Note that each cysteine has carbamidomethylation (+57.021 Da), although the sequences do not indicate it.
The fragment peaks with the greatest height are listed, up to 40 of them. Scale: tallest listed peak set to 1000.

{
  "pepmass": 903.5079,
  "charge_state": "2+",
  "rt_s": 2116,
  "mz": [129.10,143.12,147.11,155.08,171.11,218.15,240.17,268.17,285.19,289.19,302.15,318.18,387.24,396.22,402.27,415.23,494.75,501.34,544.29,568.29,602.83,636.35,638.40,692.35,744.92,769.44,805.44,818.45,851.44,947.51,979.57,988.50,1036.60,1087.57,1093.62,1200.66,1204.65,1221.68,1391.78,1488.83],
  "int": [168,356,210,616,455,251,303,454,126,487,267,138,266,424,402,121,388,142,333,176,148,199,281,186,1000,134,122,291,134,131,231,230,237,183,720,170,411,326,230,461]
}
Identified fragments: 147.11 [y1], 218.15 [y2], 289.19 [y3], 402.27 [y4], 501.34 [y5], 638.40 [y6], 769.44 [y7], 979.57 [y9], 1036.60 [y10], 1093.62 [y11], 1221.68 [y12], 1391.78 [y14], 1488.83 [y15], 744.92 [y15^2+], 818.45 [y16^2+], 171.11 [b2], 318.18 [b3], 415.23 [b4], 129.10 [y1-18], 1204.65 [y12-17], 602.83 [y12-17^2+], 143.12 [a2], 387.24 [a4], 155.08 [int. PG], 268.17 [int. PGI], 302.15 [int. FPG], 396.22 [int. PGIQ]
Likeliest peptide: AVFPGIQGGPLMHVIAAK, secure
Molecular formula: C84H136N22O20S
Monoisotopic mass: 1805.0022 Da
Intensity explained: 77%
Backbone bonds with an ion: 14 of 17
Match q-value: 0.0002

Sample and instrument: Conditions of this sample: organism: SEM1b microbial consortium (Ruminiclostridium thermocellum, Coprothermobacter proteolyticus, Methanothermobacter thermautotrophicus and others); material: cells from culture; medium: spruce cellulose medium; time: 13 h. Enzyme used for proteolysis: trypsin. The peptide ions were fragmented by HCD; the mass spectrometer was Q Exactive.